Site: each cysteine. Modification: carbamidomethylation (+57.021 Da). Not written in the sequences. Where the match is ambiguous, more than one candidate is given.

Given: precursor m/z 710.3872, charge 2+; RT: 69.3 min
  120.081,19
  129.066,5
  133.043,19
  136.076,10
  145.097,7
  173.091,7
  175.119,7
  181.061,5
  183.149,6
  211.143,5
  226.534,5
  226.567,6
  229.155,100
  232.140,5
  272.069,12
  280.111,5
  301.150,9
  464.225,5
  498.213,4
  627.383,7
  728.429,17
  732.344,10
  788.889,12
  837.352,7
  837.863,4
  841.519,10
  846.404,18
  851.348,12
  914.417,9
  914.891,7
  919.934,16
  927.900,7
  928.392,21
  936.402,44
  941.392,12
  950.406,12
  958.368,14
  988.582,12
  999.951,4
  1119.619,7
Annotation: 627.383 = y6, 728.429 = y7 +T, 841.519 = y8 +I, 988.582 = y9 +F, 1119.619 = y10 +M, 173.091 = b2 +TA, 301.150 = b3 +Q, 145.097 = a2, 120.081 = imm F
Peptide call: TAQMFITGPNVIK (prob. 99%)
PTMs: none
Theoretical neutral mass: 1418.7592 Da
Error: +0.5 ppm
Cleavages seen: 6 of 12
Protein: Methylmalonyl-CoA carboxyltransferase (CBS1_05640, A0AAE5XBQ1)
Protein's organism: Fervidobacterium changbaicum
Precursor neutral mass: 1418.760 Da
Residues whose order the peaks leave open: T1-A2, G8-K13

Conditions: Material from Fervidobacterium changbaicum was analysed. Sample details: strain: CBS-1; genome: CP026721. The proteins were cleaved with trypsin. Acquisition was done on Orbitrap Exploris 480.